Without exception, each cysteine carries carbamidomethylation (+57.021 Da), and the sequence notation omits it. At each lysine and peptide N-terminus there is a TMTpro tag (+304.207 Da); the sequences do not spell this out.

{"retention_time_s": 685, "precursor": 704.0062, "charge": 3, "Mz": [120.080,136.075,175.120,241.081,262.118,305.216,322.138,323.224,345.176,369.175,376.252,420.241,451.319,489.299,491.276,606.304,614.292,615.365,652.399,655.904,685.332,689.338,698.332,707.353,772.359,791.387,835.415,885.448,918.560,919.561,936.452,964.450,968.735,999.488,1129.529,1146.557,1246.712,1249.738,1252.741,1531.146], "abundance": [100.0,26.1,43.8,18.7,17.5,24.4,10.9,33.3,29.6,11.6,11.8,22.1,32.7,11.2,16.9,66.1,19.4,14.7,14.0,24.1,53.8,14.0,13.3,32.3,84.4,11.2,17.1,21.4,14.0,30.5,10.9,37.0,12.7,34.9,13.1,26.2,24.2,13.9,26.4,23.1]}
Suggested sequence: AN[Deamidated]DTQEFNLSAYFER, probability 0.99
Calculated mass: 2108.9976 Da | Precursor mass error: -0.4 ppm | Matched intensity: 64% | Taxon: Homo sapiens | Residues the ladder does not order: Y12-E14
Peak labels:
- Imm-F, 120.080
- Imm-Y, 136.075
- y1, 175.120
- FN internal, 262.118
- whole tag, 305.216
- SAY internal, 322.138
- b1, 376.252
- b2, 491.276
- b3, 606.304
- y4, 614.292
- y5, 685.332
- b4-H2O, 689.338
- parent-NH3^3, 698.332
- b4, 707.353
- y6, 772.359
- b5, 835.415
- y7, 885.448
- b6, 964.450
- y8, 999.488
- y9-NH3, 1129.529
- y9, 1146.557

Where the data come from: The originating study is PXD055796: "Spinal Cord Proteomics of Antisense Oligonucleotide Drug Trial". Sample organism: Homo sapiens. Recorded for this sample: run type: fraction series; material: spinal cord tissue; extract: high-pH reversed-phase peptide fraction; fraction: 58. enzyme=trypsin. Fragmentation was carried out by HCD, with Orbitrap Astral as the instrument.